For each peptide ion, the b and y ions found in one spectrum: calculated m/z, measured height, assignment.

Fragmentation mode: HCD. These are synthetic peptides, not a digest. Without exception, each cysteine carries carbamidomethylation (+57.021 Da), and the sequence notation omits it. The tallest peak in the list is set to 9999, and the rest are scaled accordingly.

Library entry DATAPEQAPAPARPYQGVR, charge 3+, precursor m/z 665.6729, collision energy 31
175.119/158 y1|187.071/489 b2|288.119/904 b3|331.209/17 y3|359.156/155 b4|438.246/21 y7 2+|456.209/22 b5|459.267/15 y4
522.291/176 y9 2+|557.809/55 y10 2+|606.336/1915 y11 2+|641.854/893 y12 2+|705.884/1427 y13 2+|719.383/91 y6|770.405/742 y14 2+|784.347/17 b8
818.931/9999 y15 2+|854.450/1121 y16 2+|904.974/436 y17 2+|1043.574/20 y9|1211.664/26 y11

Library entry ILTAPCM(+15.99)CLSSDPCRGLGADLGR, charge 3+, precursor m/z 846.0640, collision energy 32
175.119/865 y1|227.175/3546 b2|328.223/2228 b3|345.224/4000 y3|586.304/9999 y11 2+|588.310/362 y6|643.817/295 y12 2+|687.333/579 y13 2+
730.849/1390 y14 2+|758.416/299 y8|787.391/1017 y15 2+|867.406/1917 y16 2+|940.924/1298 y17 2+|1020.940/1037 y18 2+|1069.466/8331 y19 2+|1104.984/1622 y20 2+
1155.508/2793 y21 2+|1171.600/2801 y11|1212.050/378 y22 2+

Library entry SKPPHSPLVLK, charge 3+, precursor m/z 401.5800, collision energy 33
147.113/9193 y1|157.097/906 b3 2+|216.134/3772 b2|260.197/5849 y2|274.153/1626 b5 2+|285.205/1639 y5 2+|313.187/410 b3|317.669/475 b6 2+
359.265/1649 y3|397.250/6493 y7 2+|445.777/7836 y8 2+|472.272/590 b9 2+|472.349/771 y4|494.303/9999 y9 2+|569.402/4155 y5|634.331/386 b6
656.434/4367 y6|793.493/1909 y7|844.468/418 b8|890.546/1750 y8

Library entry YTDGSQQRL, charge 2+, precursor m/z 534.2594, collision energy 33
132.102/71 y1|265.118/1413 b2|272.664/31 y4 2+|288.203/453 y2|316.180/37 y5 2+|380.145/128 b3|402.204/71 y7 2+|416.262/832 y3
437.167/43 b4|452.728/129 y8 2+|468.712/47 b8 2+|544.320/994 y4|631.352/1074 y5|688.374/5585 y6|803.401/9999 y7|904.448/4353 y8

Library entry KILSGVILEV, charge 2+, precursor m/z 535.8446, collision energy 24
118.086/3374 y1|242.186/204 b2|247.129/2973 y2|355.270/937 b3|356.242/550 b7 2+|360.213/1734 y3|412.784/2394 b8 2+|442.302/450 b4
473.297/592 y4|477.305/2030 b9 2+|499.324/144 b5|572.365/38 y5|598.392/2885 b6|629.387/36 y6|711.476/9662 b7|716.419/324 y7
824.560/9999 b8|829.503/155 y8|953.603/7177 b9

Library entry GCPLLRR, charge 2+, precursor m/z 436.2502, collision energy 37
175.119/8207 y1|218.059/3598 b2|279.198/312 y4 2+|315.112/410 b3|327.724/9999 y5 2+|331.220/353 y2|407.739/1478 y6 2+|428.196/446 b4
444.304/973 y3|541.280/194 b5|557.388/820 y4|654.441/3650 y5|697.381/545 b6

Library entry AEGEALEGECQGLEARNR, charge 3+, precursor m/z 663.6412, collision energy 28
175.119/222 y1|201.087/3659 b2|258.108/2602 b3|289.162/110 y2|323.175/80 y5 2+|387.151/1016 b4|408.228/160 y7 2+|458.188/487 b5
516.300/370 y4|552.272/827 y9 2+|571.272/335 b6|616.794/436 y10 2+|645.304/6201 y11 2+|700.315/233 b7|709.826/7675 y12 2+|766.368/6542 y13 2+
801.886/7538 y14 2+|866.408/1142 y15 2+|894.918/9999 y16 2+|959.440/354 y17 2+

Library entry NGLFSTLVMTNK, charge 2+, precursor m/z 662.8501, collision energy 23
147.113/257 y1|172.072/2252 b2|261.156/633 y2|285.156/8798 b3|362.203/1311 y3|432.224/1623 b4|493.244/1935 y4|519.256/274 b5
520.776/304 y9 2+|577.318/436 y10 2+|592.312/1534 y5|605.829/86 y11 2+|620.304/198 b6|705.396/1037 y6|733.388/240 b7|806.444/1564 y7
832.456/390 b8|893.476/5034 y8|963.497/218 b9|1040.544/9999 y9|1064.544/80 b10|1153.629/529 y10|1210.650/139 y11

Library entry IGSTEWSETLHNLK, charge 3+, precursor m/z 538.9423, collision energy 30
147.113/2473 y1|171.113/3515 b2|258.145/753 b3|260.197/938 y2|374.240/1234 y3|471.256/1007 y8 2+|511.299/3569 y4|564.296/2147 y9 2+
624.383/864 y5|628.817/1765 y10 2+|679.341/1902 y11 2+|722.857/3110 y12 2+|725.430/2016 y6|751.368/9999 y13 2+|854.473/1500 y7|941.505/5375 y8
1127.584/3437 y9|1256.627/673 y10